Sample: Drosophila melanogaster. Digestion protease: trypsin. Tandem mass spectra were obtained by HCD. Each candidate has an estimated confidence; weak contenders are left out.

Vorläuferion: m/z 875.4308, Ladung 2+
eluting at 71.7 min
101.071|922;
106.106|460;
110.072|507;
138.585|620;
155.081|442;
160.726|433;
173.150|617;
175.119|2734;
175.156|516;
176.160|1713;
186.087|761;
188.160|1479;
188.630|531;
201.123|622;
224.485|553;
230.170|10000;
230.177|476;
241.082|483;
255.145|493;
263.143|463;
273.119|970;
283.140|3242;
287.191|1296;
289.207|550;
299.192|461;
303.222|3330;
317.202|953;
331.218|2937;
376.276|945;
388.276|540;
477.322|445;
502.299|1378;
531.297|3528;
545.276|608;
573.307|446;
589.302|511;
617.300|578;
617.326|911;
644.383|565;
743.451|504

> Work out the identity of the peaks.
175.119: y(1)
502.299: y(4)
617.326: y(5)
317.202: b(1)
531.297: b(3)
644.383: b(4)
743.451: b(5)
273.119: y(2)-NH3
289.207: a(1)
388.276: a(2)
230.170: cleaved tag

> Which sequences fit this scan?
1. [TMT6plex]-SVDIVC[Carbamidomethyl]DDDLVDR - 99%

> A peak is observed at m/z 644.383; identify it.
m/z 644.383 is labelled b(4), which refers to the first 4 residues (SVDI), charge 1+.